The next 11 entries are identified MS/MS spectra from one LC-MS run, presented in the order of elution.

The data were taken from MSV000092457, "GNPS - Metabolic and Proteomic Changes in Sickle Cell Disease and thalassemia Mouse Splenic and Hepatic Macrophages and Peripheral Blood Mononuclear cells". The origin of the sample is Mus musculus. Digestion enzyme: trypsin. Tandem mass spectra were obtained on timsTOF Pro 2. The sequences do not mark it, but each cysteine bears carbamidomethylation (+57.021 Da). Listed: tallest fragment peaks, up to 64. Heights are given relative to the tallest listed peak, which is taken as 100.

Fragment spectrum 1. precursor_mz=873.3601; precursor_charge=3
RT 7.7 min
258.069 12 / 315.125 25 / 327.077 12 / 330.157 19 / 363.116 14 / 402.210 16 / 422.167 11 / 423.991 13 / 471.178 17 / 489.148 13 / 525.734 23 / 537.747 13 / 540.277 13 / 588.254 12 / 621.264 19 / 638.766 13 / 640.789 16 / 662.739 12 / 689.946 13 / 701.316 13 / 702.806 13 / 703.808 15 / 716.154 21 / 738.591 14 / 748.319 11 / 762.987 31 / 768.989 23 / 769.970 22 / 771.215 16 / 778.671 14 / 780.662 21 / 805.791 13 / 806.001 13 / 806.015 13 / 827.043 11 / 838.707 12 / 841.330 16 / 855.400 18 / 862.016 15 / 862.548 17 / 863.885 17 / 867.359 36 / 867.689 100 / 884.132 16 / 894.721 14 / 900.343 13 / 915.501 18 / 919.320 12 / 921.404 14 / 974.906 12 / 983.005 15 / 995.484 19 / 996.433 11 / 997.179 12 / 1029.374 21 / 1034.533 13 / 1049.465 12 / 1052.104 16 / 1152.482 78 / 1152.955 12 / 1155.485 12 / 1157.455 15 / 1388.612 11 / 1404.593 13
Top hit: EGQPEEDGKEDQPEEDGKEGQCK [0.90]
Modifications: only the fixed ones
Elemental formula: C103H160N30O48S
Monoisotopic mass: 2617.0722 Da
Explained intensity: 30%
From protein: High mobility group nucleosome-binding domain-containing protein 5 (Hmgn5, Q9JL35)
Order not fixed by the main ion series: E1-Q3, P4-E6, D7-D11, P13-E14, D16-K18, E19-K23
Ions assigned: {"precursor-17^3": 867.689, "y20^2": 1152.482, "precursor-18^3": 867.359, "b3": 315.125, "y9^2": 525.734, "y5": 621.264, "y8": 921.404, "y11^2": 638.766, "y12": 1404.593, "y12^2": 702.806, "y17^2": 974.906}

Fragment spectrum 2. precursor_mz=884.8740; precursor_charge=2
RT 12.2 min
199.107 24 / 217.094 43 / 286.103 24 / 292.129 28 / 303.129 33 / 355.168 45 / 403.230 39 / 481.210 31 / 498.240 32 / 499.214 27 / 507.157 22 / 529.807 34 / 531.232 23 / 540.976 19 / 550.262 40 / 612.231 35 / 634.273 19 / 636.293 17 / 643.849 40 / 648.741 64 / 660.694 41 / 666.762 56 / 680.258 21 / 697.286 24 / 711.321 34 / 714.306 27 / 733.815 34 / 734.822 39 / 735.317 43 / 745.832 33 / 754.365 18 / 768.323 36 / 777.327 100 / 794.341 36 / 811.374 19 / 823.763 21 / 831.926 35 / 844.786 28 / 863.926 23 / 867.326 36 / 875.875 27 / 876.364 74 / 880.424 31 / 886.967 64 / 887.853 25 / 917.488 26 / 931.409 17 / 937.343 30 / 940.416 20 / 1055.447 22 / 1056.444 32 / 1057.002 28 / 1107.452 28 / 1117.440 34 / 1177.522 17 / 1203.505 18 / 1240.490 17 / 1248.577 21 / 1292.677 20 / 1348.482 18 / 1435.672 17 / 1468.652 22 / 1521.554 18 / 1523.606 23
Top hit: QSSPEGQDEGGFM[+15.9949]AQGK [0.99]
Modifications: oxidation on M13
Elemental formula: C71H109N21O30S
Monoisotopic mass: 1767.7370 Da
Explained intensity: 28%
From protein: Paxillin (Pxn, Q8VI36)
Order not fixed by the main ion series: Q1-S2, P4-Q7, G10-F12, A14-K17
Ions assigned: {"y15^2": 777.327, "precursor-17^2": 876.364, "y5": 550.262, "y4": 403.230, "y15-18^2": 768.323, "y8-17": 794.341, "y14^2": 733.815, "b3": 303.129, "precursor-18^2": 875.875, "b7": 714.306, "b3-17": 286.103, "b7-17": 697.286, "y10": 1055.447, "y9": 940.416, "y8": 811.374}

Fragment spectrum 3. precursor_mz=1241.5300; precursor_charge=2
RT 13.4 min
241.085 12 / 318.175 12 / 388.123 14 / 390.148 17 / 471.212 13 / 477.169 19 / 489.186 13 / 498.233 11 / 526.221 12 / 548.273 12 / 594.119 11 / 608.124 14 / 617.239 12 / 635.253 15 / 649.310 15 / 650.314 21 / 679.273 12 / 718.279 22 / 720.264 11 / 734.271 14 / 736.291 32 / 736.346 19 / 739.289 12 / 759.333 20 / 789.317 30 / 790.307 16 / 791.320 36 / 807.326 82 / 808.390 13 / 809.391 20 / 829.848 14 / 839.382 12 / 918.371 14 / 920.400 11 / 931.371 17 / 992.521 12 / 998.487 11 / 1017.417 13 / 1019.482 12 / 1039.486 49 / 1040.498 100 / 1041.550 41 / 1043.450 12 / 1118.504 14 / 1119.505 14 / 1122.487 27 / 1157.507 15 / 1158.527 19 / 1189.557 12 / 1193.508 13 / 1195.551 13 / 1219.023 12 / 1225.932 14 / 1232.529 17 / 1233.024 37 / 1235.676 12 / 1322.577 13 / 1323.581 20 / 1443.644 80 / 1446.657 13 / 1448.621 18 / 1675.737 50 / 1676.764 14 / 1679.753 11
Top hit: SCTQSATAPQQEADAEASTETGNK [0.90]
Modifications: only the fixed ones
Elemental formula: C96H156N30O45S
Monoisotopic mass: 2481.0562 Da
Explained intensity: 36%
From protein: Protein kinase C binding protein 1 (Zmynd8, Q80Y82)
Order not fixed by the main ion series: S1-Q4, S5-A6, P9-Q11, D14-A17, E20-T21, G22-K24
Ions assigned: {"b8": 807.326, "y16": 1675.737, "precursor-17^2": 1233.024, "b7": 736.291, "b8-18": 789.317, "y11": 1122.487, "b7-18": 718.279, "y13 isotope": 1323.581, "y7": 736.346, "b4": 477.169, "precursor-18^2": 1232.529, "b8-17": 790.307, "b6": 635.253, "y6": 649.310, "y16-17^2": 829.848, "y13": 1322.577, "y12": 1193.508, "b6-18": 617.239, "y3": 318.175, "y5": 548.273}

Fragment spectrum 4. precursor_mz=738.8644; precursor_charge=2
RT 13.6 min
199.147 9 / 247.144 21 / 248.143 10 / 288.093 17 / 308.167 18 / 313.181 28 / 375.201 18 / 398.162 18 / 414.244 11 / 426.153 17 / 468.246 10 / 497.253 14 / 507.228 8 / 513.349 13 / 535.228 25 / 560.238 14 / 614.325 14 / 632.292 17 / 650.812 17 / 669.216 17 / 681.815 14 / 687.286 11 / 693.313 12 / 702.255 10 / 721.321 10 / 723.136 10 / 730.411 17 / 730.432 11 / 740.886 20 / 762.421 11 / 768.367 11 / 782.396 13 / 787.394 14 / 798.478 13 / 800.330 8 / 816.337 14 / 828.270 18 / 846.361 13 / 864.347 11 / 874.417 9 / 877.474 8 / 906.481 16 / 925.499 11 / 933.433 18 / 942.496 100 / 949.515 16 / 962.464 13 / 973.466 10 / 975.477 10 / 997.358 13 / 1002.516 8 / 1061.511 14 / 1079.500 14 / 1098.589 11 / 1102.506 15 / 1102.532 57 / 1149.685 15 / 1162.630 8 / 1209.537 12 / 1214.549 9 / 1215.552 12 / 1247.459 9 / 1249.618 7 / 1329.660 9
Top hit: FVQCPDGELQKR [0.99]
Modifications: only the fixed ones
Elemental formula: C63H101N19O20S
Monoisotopic mass: 1475.7191 Da
Explained intensity: 28%
From protein: RuvB-like 2 (Ruvbl2, Q9WTM5)
Order not fixed by the main ion series: G7-R12
Ions assigned: {"y8": 942.496, "y9": 1102.532, "b4": 535.228, "b2": 247.144, "b3": 375.201, "b5": 632.292, "y6": 730.411, "y3-17": 414.244, "y11": 1329.660}

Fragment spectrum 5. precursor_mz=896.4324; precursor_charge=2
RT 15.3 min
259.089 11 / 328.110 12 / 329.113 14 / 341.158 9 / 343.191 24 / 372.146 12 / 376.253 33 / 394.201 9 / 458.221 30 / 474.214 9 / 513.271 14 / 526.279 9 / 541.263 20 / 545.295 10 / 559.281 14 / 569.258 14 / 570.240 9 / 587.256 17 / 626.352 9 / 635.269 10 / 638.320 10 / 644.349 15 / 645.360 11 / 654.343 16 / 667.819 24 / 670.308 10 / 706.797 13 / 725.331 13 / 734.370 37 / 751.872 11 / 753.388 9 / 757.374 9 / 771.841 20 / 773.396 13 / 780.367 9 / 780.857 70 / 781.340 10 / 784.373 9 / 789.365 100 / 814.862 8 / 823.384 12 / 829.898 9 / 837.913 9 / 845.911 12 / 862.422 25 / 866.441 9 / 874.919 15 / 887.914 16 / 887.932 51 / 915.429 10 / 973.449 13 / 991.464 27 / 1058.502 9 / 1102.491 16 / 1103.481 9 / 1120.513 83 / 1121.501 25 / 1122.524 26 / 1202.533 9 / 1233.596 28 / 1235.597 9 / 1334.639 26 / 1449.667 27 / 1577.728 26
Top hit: TIQDTLEEQNEDKTK [0.99]
Modifications: none
Elemental formula: C73H122N20O32
Monoisotopic mass: 1790.8534 Da
Explained intensity: 61%
From protein: DNA ligase 1 (Lig1, P37913)
Order not fixed by the main ion series: N10-D12, K13-T14
Ions assigned: {"y13^2": 789.365, "y9": 1120.513, "y13-17^2": 780.857, "y6": 734.370, "y3": 376.253, "b4": 458.221, "y10": 1233.596, "y8": 991.464, "y12": 1449.667, "y13": 1577.728, "y11": 1334.639, "y7": 862.422, "b3": 343.191, "y11^2": 667.819, "b5-18": 541.263, "b6-18": 654.343, "precursor-17^2": 887.914, "y9-18": 1102.491, "b5": 559.281, "y12^2": 725.331, "y8-18": 973.449, "y14^2": 845.911, "b14^2": 823.384, "b9": 1058.502, "y13-18^2": 780.367, "b7-17": 784.373, "y9-17": 1103.481, "b14-17^2": 814.862}

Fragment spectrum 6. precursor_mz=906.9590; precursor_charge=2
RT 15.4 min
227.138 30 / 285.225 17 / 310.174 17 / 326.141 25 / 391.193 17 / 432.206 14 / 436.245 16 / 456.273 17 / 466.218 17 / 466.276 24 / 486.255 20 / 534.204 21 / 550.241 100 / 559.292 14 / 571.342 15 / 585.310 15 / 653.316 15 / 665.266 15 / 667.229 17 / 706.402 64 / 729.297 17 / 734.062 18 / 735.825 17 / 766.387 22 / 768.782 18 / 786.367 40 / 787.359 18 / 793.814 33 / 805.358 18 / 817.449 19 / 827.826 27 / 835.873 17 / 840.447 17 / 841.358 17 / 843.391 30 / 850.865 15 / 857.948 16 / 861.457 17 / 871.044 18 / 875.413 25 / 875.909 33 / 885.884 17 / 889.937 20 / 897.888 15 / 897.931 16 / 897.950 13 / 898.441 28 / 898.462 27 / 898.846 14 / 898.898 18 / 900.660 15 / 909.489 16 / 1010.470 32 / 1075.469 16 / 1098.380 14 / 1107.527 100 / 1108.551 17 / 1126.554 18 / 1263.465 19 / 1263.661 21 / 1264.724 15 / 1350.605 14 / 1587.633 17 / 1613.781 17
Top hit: KLGAQAHPFVVDCSQR [0.90]
Modifications: only the fixed ones
Elemental formula: C78H125N25O23S
Monoisotopic mass: 1811.9101 Da
Explained intensity: 27%
From protein: Estradiol 17-beta-dehydrogenase 11 (Hsd17b11, Q9EQ06)
Order not fixed by the main ion series: K1-L2, G3-H7, F9-V11, C13-R16
Ions assigned: {"y9": 1107.527, "y4": 550.241, "b7": 706.402, "y14^2": 786.367, "y8": 1010.470, "precursor-17^2": 898.441, "y5": 665.266, "precursor-18^2": 897.950}

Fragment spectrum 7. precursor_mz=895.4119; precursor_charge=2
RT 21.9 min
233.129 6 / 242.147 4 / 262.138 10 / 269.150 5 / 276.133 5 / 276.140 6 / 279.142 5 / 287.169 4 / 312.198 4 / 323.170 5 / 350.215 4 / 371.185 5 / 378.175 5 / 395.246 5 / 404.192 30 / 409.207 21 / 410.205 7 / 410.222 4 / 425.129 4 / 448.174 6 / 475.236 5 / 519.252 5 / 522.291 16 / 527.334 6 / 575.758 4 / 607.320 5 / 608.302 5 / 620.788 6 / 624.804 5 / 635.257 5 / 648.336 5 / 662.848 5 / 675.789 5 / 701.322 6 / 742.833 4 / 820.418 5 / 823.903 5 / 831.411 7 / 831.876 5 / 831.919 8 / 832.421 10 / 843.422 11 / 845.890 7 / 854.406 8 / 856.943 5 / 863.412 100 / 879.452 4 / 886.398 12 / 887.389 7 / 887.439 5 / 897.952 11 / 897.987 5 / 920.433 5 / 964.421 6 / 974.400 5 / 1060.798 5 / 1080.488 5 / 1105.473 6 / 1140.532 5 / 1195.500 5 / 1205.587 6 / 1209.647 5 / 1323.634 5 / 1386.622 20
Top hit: KM[+15.9949]GAPEAGM[+15.9949]AEYLFDK [0.90]
Modifications: oxidation on M2 and oxidation on M9
Elemental formula: C78H120N18O26S2
Monoisotopic mass: 1788.8063 Da
Explained intensity: 45%
From protein: Ferritin heavy chain (Fth1, P09528)
Order not fixed by the main ion series: K1-M2, G3-A4, P5-A7, G8-E11, D15-K16
Ions assigned: {"precursor-64^2": 863.412, "b4": 404.192, "y3": 409.207, "y12": 1386.622, "y4": 522.291, "precursor-18^2": 886.398, "y2": 262.138, "b9-18": 887.389, "b11": 1105.473, "b2": 276.140, "b7": 701.322}

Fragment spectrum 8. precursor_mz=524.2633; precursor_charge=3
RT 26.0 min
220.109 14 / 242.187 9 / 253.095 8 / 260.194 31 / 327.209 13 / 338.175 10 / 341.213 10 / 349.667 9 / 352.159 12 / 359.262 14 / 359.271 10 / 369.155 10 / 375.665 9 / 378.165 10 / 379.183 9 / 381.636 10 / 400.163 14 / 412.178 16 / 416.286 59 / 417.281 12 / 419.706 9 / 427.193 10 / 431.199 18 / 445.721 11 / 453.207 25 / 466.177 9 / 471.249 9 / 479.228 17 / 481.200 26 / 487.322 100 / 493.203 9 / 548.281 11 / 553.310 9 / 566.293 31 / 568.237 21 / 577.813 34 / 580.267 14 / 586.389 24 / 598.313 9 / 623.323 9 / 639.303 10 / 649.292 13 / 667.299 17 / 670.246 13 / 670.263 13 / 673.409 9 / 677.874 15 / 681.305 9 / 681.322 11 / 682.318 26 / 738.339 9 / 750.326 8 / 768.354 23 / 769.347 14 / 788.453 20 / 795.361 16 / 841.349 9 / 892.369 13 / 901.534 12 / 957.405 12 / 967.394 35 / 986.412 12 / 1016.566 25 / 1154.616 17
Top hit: GCTVHDLDSVAGVLK [0.99]
Modifications: only the fixed ones
Elemental formula: C66H111N19O23S
Monoisotopic mass: 1569.7821 Da
Explained intensity: 41%
Order not fixed by the main ion series: G1-H5, D8-S9, L14-K15
Ions assigned: {"y5": 487.322, "y4": 416.286, "b9-18": 967.394, "y2": 260.194, "int. HDLD": 481.200, "y10": 1016.566, "int. TVHD": 453.207, "y6": 586.389, "y8": 788.453, "y3": 359.262, "b4-18": 400.163, "b6": 670.263, "int. VHD": 352.159, "y9": 901.534, "y2-18": 242.187, "b9^2": 493.203}

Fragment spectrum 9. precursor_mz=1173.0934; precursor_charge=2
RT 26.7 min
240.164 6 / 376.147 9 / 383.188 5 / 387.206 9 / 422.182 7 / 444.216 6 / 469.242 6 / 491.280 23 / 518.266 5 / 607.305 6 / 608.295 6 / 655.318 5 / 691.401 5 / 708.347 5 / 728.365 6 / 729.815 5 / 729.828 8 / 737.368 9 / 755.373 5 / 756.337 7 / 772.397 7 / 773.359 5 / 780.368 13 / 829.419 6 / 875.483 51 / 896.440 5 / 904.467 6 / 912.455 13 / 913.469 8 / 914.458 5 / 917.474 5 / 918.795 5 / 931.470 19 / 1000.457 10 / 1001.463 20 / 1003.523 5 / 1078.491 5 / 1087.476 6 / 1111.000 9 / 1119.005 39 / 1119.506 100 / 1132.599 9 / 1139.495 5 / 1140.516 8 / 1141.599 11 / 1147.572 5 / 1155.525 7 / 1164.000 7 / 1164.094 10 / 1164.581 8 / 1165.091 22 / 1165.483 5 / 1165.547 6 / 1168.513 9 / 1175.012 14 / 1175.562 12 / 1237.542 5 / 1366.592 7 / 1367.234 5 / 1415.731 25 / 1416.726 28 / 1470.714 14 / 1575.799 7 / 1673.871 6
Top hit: WTNLGTVGTPM[+15.9949]PAQPSTVSSGLK [0.90]
Modifications: oxidation on M11
Elemental formula: C102H165N27O34S
Monoisotopic mass: 2344.1733 Da
Explained intensity: 28%
From protein: Amyloid beta A4 precursor protein-binding family B member 1-interacting protein (Apbb1ip, Q8R5A3)
Order not fixed by the main ion series: W1-V7, P10-A13, P15-S16, T17-V18, S19-K23
Ions assigned: {"y9": 875.483, "y14 isotope": 1416.726, "y14": 1415.731, "y5": 491.280, "b14": 1470.714, "b9-18": 912.455, "precursor-18^2": 1164.094, "precursor-17^2": 1164.581, "b7": 772.397, "b8": 829.419, "b6-18": 655.318, "b7-17": 755.373, "y10": 1003.523, "y7": 691.401}

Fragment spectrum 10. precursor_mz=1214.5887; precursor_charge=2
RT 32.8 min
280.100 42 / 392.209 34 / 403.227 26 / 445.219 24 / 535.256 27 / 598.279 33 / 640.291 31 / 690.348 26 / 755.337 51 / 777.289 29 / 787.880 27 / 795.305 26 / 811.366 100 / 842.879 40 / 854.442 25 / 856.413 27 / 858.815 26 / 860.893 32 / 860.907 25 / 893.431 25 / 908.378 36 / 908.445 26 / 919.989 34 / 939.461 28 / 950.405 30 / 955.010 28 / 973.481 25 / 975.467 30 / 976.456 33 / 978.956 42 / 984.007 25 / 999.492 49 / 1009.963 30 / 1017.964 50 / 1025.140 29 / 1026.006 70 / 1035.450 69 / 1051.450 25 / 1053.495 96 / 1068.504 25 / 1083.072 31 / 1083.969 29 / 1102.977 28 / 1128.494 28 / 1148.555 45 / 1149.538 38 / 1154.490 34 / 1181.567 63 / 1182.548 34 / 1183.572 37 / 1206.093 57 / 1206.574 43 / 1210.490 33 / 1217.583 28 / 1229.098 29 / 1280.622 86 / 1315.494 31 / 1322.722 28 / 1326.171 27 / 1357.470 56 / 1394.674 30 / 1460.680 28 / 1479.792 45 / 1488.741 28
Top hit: AFCTGQELQLVQLEGGGGSGTYR [0.90]
Modifications: only the fixed ones
Elemental formula: C103H162N30O36S
Monoisotopic mass: 2427.1489 Da
Explained intensity: 22%
From protein: EH domain-binding protein 1-like protein 1 (Ehbp1l1, Q99MS7)
Order not fixed by the main ion series: A1-Q9, G15-R23
Ions assigned: {"y9": 811.366, "y11": 1053.495, "y13": 1280.622, "b9": 1035.450, "y12": 1181.567, "b10": 1148.555, "b7-17": 777.289, "b13": 1488.741}

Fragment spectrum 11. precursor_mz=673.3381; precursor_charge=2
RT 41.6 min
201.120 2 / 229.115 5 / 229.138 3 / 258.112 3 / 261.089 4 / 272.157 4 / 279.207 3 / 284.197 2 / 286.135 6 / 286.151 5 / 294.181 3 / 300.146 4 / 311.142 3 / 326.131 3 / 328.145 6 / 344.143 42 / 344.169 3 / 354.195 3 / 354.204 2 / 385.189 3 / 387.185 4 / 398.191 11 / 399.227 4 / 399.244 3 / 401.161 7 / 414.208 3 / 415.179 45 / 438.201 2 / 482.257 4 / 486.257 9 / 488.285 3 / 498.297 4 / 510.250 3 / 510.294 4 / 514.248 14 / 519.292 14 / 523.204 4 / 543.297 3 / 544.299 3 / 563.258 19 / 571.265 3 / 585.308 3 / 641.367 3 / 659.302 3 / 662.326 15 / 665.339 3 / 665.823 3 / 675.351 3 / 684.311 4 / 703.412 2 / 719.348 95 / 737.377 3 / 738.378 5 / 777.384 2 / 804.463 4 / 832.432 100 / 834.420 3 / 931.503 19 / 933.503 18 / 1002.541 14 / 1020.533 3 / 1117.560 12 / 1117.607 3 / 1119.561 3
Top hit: DLDAVLGVMEGAR [0.99]
Modifications: none
Elemental formula: C56H96N16O20S
Monoisotopic mass: 1344.6708 Da
Explained intensity: 70%
From protein: 5'-3' exonuclease PLD4 (Pld4, Q8BG07)
Order not fixed by the main ion series: D1-L2, M9-R13
Ions assigned: {"y8": 832.432, "y7": 719.348, "b4": 415.179, "b3": 344.143, "y5": 563.258, "y9": 931.503, "y6": 662.326, "b5": 514.248, "y10": 1002.541, "y11": 1117.560, "a5": 486.257, "b2": 229.115, "y3-17": 286.151, "a4": 387.185, "int. ME": 261.089, "b3-18": 326.131, "y4-18": 414.208, "int. AVL": 284.197, "a2": 201.120}